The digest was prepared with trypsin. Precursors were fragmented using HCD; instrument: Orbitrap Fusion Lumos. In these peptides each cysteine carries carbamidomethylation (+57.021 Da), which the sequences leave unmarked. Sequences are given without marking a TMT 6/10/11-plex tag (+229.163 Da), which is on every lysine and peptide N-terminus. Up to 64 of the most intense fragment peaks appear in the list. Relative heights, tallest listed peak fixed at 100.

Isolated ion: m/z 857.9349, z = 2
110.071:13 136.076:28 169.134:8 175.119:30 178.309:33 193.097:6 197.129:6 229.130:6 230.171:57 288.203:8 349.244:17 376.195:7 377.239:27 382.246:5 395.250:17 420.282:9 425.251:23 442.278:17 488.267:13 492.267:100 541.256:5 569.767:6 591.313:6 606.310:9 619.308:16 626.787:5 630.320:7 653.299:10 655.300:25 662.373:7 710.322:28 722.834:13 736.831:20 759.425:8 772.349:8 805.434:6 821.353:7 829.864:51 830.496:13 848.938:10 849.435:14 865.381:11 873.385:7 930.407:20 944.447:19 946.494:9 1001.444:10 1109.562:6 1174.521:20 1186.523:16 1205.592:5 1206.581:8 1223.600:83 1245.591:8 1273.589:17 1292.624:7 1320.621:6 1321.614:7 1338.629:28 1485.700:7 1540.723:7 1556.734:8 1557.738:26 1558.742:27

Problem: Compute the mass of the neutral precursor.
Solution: Mass (neutral) 1713.855 Da, computed as (m/z − 1.00728) × 2.

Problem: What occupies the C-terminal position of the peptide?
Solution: R = arginine.

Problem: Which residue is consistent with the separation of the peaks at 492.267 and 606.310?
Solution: A gap of 114.043 fits asparagine (N), residue mass 114.043.

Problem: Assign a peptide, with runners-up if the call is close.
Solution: FN(deam)NYSSSSGVPVAR (99%)

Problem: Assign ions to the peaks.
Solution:
| m/z | ion |
|---|---|
| 136.076 | immonium Y |
| 169.134 | int VP-CO |
| 175.119 | y1 |
| 197.129 | int VP |
| 229.130 | y2-NH3 |
| 230.171 | intact tag |
| 349.244 | a1 |
| 377.239 | b1 |
| 425.251 | y4-NH3 |
| 442.278 | y4 |
| 492.267 | b2 |
| 606.310 | b3 |
| 946.494 | y10 |
| 1109.562 | y11 |
| 1174.521 | b9 |
| 1205.592 | y12-H2O |
| 1206.581 | y12-NH3 |
| 1223.600 | y12 |
| 1245.591 | a10 |
| 1273.589 | b10 |
| 1320.621 | y13-H2O |
| 1321.614 | y13-NH3 |
| 1338.629 | y13 |

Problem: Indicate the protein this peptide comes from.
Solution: Tyrosine aminotransferase (TAT, Q9LVY1), residues 77 to 90 (other genes whose proteins hold it: 1).

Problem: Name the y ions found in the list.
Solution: y1, y4, y10, y11, y12 and y13.

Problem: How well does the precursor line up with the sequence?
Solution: Computed m/z 857.9335, giving +1.6 ppm error.